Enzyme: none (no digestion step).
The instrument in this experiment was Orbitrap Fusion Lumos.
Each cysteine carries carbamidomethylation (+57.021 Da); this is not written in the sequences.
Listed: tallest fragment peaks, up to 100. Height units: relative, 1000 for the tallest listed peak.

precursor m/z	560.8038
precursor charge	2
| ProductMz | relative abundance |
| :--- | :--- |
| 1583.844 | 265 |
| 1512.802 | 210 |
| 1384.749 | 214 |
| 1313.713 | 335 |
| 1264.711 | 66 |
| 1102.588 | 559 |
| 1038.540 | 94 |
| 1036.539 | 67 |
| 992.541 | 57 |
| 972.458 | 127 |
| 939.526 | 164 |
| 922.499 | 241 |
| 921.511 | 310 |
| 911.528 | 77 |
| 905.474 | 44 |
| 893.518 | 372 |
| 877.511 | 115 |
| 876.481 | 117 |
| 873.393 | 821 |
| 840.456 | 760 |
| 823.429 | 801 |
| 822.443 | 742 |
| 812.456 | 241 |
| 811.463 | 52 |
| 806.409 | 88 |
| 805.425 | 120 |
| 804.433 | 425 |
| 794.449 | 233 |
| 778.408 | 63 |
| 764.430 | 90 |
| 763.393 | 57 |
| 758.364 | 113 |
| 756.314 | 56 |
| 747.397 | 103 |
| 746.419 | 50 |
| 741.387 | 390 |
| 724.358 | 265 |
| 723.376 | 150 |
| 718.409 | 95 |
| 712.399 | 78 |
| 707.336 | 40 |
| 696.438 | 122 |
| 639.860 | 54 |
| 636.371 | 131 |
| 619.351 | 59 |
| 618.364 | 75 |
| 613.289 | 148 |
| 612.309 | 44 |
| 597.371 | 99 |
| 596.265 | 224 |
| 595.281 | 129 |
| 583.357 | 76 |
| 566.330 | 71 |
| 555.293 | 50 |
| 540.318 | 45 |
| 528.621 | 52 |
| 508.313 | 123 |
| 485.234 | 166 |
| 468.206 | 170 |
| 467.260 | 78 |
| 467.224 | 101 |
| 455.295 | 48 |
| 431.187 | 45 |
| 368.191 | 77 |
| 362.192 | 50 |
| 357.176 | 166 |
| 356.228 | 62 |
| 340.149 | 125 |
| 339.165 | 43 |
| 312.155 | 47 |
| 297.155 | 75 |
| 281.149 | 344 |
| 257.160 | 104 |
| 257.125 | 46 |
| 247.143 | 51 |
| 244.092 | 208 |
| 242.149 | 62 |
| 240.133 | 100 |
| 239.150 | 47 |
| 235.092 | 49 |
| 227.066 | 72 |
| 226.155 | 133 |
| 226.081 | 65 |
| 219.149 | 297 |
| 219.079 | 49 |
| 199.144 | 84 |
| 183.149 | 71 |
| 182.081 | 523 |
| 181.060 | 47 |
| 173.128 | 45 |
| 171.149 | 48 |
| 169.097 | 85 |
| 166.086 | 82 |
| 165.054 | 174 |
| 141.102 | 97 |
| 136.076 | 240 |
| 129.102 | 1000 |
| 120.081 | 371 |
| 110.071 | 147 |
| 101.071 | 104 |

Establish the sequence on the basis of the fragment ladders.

Charge 2+ and m/z 560.8038 put the neutral mass of the precursor at 1119.593 Da.

Start at 19.018 (water plus a proton) and follow the y series from the C-terminus:
y1 182.081: +163.063 = Y
y2 281.149: +99.068 = V
y4 508.313: +227.164 = a gap (could be K + V, in either order)
y5 636.371: +128.058 = Q
y6 764.430: +128.059 = Q
y7 877.511: +113.081 = L/I
y8 992.541: +115.030 = D
Whole peptide (MH+) minus the last y ion: 128.06 = Q

Reading the b ions from the N-terminus, with a proton (1.007) as the start:
b2 244.092: +243.085 = a gap (could be D + Q, or E + N, or G + W, in either order)
b3 357.176: +113.084 = L/I
b4 485.234: +128.058 = Q
b5 613.289: +128.055 = Q
b6 741.387: +128.098 = K
b7 840.456: +99.069 = V
b8 939.526: +99.070 = V
From the last b ion to the whole peptide (MH+ - H2O): 163.06 = Y

The spectrum matches QDLQQKVVY, whose calculated mass is 1119.592 Da. Caveat: nothing in these steps tells L from I.

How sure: 99%
Peak labels:
  182.081 y1
  281.149 y2
  508.313 y4
  636.371 y5
  764.430 y6
  877.511 y7
  992.541 y8
  244.092 b2
  357.176 b3
  485.234 b4
  613.289 b5
  741.387 b6
  840.456 b7
  939.526 b8
  747.397 y6-NH3
  226.081 b2-H2O
  227.066 b2-NH3
  339.165 b3-H2O
  340.149 b3-NH3
  467.224 b4-H2O
  468.206 b4-NH3
  595.281 b5-H2O
  596.265 b5-NH3
  723.376 b6-H2O
  724.358 b6-NH3
  362.192 b6-H2O(2+)
  822.443 b7-H2O
  823.429 b7-NH3
  921.511 b8-H2O
  922.499 b8-NH3
  101.071 a1
  812.456 a7
  911.528 a8
  171.149 int. VV-CO
  199.144 int. VV
  242.149 int. LQ
  257.125 int. QQ
  257.160 int. QK
  356.228 int. QKV
  455.295 int. QKVV
  136.076 immonium Y